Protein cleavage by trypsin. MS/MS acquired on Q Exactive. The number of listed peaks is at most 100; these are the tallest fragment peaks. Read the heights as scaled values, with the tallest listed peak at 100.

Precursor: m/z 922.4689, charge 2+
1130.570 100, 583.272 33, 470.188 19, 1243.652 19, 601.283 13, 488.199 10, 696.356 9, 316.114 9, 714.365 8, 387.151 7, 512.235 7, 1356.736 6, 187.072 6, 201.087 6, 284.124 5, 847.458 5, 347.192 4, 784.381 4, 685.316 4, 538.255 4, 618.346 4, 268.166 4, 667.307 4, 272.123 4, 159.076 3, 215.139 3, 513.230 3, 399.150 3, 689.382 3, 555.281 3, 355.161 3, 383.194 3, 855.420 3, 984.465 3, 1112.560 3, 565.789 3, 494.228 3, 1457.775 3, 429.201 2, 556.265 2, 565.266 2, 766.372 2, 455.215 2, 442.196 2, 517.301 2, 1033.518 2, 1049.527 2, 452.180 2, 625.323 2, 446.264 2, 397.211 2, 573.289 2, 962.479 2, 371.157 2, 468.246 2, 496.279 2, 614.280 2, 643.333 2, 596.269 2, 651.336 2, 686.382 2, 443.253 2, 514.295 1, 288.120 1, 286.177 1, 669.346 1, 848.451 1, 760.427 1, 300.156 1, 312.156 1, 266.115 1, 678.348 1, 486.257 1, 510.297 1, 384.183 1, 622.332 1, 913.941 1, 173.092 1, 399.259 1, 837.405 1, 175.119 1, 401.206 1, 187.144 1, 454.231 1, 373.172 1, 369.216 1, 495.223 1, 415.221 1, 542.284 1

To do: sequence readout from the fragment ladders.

The uncharged mass of the precursor at m/z 922.4689 (2+) is 1842.923 Da.

y ions read from the C-terminal end; the starting point is water plus a proton (19.018):
y ion 347.192: +328.174 = an unassigned stretch
y ion 446.264: +99.072 = V
y ion 517.301: +71.037 = A
y ion 618.346: +101.045 = T
y ion 689.382: +71.036 = A
y ion 760.427: +71.045 = A
y ion 847.458: +87.031 = S
y ion 962.479: +115.021 = D
y ion 1033.518: +71.039 = A
y ion 1130.570: +97.052 = P
y ion 1243.652: +113.082 = L/I
y ion 1356.736: +113.084 = L/I
y ion 1457.775: +101.039 = T
End of the y ladder to MH+: 386.16 = an unassigned stretch

Reading from the N-terminal end, the b series starts at a proton (1.007):
b ion 187.072: +186.065 = a gap that could be W, or A + D, or E + G
b ion 316.114: +129.042 = E
b ion 387.151: +71.037 = A
b ion 488.199: +101.048 = T
b ion 601.283: +113.084 = L/I
b ion 714.365: +113.082 = L/I

Putting the steps together: [186.065]EATLLPADSAATAV[328.174]. This is not a full sequence. Each L may be isoleucine.

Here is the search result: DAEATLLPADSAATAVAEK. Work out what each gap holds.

186.065: DA, 186.064 by calculation
328.174: AEK, 328.175 by calculation
Calculated mass 1842.921 Da; observed 1842.923 Da.

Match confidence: confident, 99%
Peak annotations:
y3 347.19
y4 446.26
y5 517.30
y6 618.35
y7 689.38
y8 760.43
y9 847.46
y10 962.48
y11 1033.52
y12 1130.57
y12 2+ 565.79
y13 1243.65
y13 2+ 622.33
y14 1356.74
y15 1457.78
b2 187.07
b3 316.11
b4 387.15
b5 488.20
b6 601.28
b7 714.37
y9-H2O 2+ 415.22
y12-H2O 1112.56
b5-H2O 470.19
b6-H2O 583.27
b7-H2O 696.36
a2 159.08
a3 288.12
a6 573.29
int(AT) 173.09
int(TL-CO) 187.14
int(AE) 201.09
int(TL) 215.14
int(ATL-H2O) 268.17
int(AEA) 272.12
int(PAD) 284.12
int(ATL) 286.18
int(VAE) 300.16
int(PADS) 371.16
int(AEAT) 373.17
int(LPAD) 397.21
int(ATLL) 399.26
int(PADSA) 442.20
int(PADSAA) 513.23